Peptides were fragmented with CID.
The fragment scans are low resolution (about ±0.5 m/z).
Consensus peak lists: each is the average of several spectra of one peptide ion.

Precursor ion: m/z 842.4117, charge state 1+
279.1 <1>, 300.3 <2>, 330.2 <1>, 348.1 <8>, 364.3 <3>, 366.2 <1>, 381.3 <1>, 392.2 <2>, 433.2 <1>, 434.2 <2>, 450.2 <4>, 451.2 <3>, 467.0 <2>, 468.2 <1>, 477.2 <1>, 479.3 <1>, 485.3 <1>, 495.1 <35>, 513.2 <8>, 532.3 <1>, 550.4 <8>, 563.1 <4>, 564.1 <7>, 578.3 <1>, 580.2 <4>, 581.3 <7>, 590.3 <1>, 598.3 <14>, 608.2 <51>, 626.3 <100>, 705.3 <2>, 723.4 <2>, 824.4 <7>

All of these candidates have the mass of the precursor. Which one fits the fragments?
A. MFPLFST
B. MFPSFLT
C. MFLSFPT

MFLSFPT, listed as C.

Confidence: 0.99
Assignments:
626.3  b5
723.4  b6 +P
608.2  b5-H2O
364.3  a3
598.3  a5
824.4  precursor-H2O